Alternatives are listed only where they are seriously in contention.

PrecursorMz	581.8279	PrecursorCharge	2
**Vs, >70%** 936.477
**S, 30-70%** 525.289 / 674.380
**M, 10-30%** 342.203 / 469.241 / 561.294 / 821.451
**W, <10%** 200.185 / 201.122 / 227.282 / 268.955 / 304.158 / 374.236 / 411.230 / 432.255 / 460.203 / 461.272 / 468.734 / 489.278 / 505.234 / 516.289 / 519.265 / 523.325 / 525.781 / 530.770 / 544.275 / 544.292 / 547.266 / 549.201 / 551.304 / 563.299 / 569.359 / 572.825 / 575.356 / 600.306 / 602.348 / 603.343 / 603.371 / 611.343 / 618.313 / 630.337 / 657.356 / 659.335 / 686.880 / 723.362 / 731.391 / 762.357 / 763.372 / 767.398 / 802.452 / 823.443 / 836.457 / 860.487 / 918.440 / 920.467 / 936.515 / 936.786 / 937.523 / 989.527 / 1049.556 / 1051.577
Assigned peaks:
m/z 304.158: y2
m/z 432.255: y3
m/z 561.294: y4
m/z 674.380: y5
m/z 821.451: y6
m/z 411.230: y6++
m/z 936.477: y7
m/z 468.734: y7++
m/z 1049.556: y8
m/z 525.289: y8++
m/z 342.203: b3
m/z 489.278: b4
m/z 602.348: b5
m/z 731.391: b6
m/z 544.275: y4-NH3
m/z 657.356: y5-NH3
m/z 516.289: y8-H2O++
m/z 461.272: a4
m/z 572.825: precursor-H2O++
Peptide: LIDFIEKER
Posterior probability: 99%
Modified residues: none | Formula: C53H87N13O16 | Error: +1.6 ppm | Intensity explained: 69% | Bonds covered: 7 of 8 | Protein's organism: Flavobacterium johnsoniae | Stretches of unproven order: E8-R9

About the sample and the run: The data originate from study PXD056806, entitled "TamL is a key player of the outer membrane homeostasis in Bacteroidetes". Sample from Flavobacterium johnsoniae. Recorded for this sample: medium: CYE medium. Digested with trypsin. Acquired on timsTOF Pro.